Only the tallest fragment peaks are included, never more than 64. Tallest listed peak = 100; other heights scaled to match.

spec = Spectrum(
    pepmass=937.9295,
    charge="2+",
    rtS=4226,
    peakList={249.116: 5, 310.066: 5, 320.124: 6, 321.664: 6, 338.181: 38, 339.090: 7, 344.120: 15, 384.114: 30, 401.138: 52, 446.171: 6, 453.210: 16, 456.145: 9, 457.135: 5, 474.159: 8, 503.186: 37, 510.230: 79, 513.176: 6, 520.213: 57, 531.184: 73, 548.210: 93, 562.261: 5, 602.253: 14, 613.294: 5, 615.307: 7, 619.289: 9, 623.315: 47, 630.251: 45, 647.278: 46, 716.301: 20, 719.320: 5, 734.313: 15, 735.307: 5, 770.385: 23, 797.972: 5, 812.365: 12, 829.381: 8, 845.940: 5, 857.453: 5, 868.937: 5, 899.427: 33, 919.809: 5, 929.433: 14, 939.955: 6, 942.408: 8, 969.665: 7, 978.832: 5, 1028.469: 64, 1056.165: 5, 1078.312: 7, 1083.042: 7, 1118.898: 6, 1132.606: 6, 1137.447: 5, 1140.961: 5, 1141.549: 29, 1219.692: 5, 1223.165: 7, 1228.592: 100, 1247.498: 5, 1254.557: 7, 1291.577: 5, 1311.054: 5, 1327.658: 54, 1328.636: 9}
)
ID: (+57.02)-NGDGFVSLEEFLGDYR [0.45] / NGD(+57.02)GFVSLEEFLGDYR [0.15]
Measured neutral mass: 1873.844 Da
Fragment ions, assuming the first: DGF internal at 320.12; y2 at 338.18; b3 at 344.12; b4-NH3 at 384.11; b4 at 401.14; y3 at 453.21; y4 at 510.23; a5 at 520.21; b5-NH3 at 531.18; b5 at 548.21; y5 at 623.32; b6-NH3 at 630.25; b6 at 647.28; b7-H2O at 716.30; b7 at 734.31; y6 at 770.39; b8-H2O at 829.38; y7 at 899.43; y8 at 1028.47; y9 at 1141.55; y10 at 1228.59; y11 at 1327.66

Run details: The sample originates from Homo sapiens. The sample: strain: FreeStyle 293-F; material: cells; treatment: vehicle (DMSO); time: 10 min. Digest: trypsin.